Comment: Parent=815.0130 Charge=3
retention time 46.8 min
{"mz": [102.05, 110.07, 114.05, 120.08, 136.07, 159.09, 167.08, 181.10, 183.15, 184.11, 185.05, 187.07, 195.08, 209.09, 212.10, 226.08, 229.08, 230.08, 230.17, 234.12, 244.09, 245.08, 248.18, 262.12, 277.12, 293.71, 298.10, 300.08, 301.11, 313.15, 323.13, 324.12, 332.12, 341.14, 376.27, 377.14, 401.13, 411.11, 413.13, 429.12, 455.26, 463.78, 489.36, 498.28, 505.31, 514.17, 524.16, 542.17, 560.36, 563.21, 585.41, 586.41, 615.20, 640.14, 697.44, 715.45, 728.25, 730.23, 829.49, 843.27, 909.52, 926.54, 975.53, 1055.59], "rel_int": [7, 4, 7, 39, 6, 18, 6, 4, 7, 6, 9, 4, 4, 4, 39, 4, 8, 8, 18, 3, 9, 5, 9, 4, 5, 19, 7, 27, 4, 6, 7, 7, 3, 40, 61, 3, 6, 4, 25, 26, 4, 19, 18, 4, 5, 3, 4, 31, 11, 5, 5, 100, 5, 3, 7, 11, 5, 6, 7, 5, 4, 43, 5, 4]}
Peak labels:
ion	m/z
y1	376.27
y2	489.36
y3	586.41
y3++	293.71
y4	715.45
y5	829.49
y6	926.54
y6++	463.78
y7	1055.59
b1	114.05
b2	229.08
b5	640.14
y4-H2O	697.44
y6-NH3	909.52
y6-NH3++	455.26
b3-H3PO4	298.10
b4-H3PO4	413.13
b5-H3PO4	542.17
b6-H3PO4	728.25
b7-H3PO4	843.27
int(PN-CO)	184.11
int(DA)	187.07
int(PN)	212.10
int(NE-H2O)	226.08
int(DN)	230.08
int(NF-CO)	234.12
int(NE)	244.09
int(DE)	245.08
int(NF)	262.12
int(FE)	277.12
int(ADN)	301.11
int(EPN-H2O)	323.13
int(EPN)	341.14
int(DNF)	377.14
imm E	102.05
imm F	120.08
imm W	159.09
tag ion	230.17
Assignment: [Acetyl]-ADS[Phospho]DEWDADNFEPNEPIK[TMT6plex]
Match probability: 0.99
Alternative assignments: -
PTMs: acetylation on the N-terminus, phosphorylation on S3 and a TMT 6/10/11-plex tag on K18 | Molecular formula: C100[13C]4H149N23[15N]O42P | Matched intensity: 77% | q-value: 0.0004 | Protein: Eukaryotic translation initiation factor 3 subunit J-B (eif3jb, Q803P1) | Species: Danio rerio | Measured neutral mass: 2442.017 Da | Residues the ladder does not order: S3-E5, W6-F11

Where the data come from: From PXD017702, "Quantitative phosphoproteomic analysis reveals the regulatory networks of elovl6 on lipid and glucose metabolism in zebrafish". In terms of species, the sample is from Danio rerio. The digest was prepared with trypsin. Spectra from Q Exactive Plus, fragmentation method HCD.